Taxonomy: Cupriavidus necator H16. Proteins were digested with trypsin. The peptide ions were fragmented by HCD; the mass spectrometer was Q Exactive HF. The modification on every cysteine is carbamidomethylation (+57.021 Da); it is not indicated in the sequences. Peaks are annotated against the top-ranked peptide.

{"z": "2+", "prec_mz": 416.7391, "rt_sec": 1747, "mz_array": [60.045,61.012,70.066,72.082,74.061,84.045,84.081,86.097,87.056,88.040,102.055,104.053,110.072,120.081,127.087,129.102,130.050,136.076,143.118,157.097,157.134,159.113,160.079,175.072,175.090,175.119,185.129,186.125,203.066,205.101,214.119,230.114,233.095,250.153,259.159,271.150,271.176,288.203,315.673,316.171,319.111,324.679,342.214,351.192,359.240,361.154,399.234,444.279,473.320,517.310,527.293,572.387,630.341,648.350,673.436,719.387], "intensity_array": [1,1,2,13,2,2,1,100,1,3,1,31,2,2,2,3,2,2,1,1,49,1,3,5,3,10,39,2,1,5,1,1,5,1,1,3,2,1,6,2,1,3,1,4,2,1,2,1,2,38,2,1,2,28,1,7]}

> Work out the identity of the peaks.
- imm(T), 74.061
- imm(L/I), 86.097
- imm(M), 104.053
- a2, 157.134
- y1, 175.119
- b2, 185.129
- MT-CO internal, 205.101
- TGA internal, 230.114
- MT internal, 233.095
- y5-H2O(2+), 250.153
- y5(2+), 259.159
- y2-NH3, 271.176
- y2, 288.203
- y6-H2O(2+), 315.673
- b3, 316.171
- y6(2+), 324.679
- y3-NH3, 342.214
- y7-H2O(2+), 351.192
- y3, 359.240
- AMTG internal, 361.154
- y4-NH3, 399.234
- y5, 517.310
- y6-H2O, 630.341
- y6, 648.350
- y7, 719.387

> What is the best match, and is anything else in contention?
LAMTGAIR
Match probability: 98%
Not ruled out: none found

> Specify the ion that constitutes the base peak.
Assignment for m/z 86.097: imm(L/I), i.e. the immonium ion of leucine or isoleucine.